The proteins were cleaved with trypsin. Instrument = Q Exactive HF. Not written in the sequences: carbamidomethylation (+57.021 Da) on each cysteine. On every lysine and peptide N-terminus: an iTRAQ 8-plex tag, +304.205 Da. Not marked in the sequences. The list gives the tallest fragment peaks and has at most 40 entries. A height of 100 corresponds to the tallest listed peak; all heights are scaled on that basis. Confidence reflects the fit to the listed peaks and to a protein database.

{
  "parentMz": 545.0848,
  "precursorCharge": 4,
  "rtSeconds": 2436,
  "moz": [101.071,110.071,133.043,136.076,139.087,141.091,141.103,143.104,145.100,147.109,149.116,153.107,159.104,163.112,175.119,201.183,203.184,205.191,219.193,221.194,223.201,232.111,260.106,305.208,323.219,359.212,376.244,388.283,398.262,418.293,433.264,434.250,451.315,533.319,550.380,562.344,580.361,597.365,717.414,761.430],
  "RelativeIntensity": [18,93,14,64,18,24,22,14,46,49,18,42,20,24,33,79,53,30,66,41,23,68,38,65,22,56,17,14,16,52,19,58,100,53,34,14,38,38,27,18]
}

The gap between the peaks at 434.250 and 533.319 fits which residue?
The spacing of 99.069 matches valine (V), whose residue mass is 99.068.

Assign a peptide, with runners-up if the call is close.
EVIDKYTAVVK [almost certain]

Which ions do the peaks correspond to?
136.076 Y immonium
305.208 cleaved tag
434.250 b1
451.315 y1
533.319 b2
550.380 y2
597.365 b5++
761.430 b4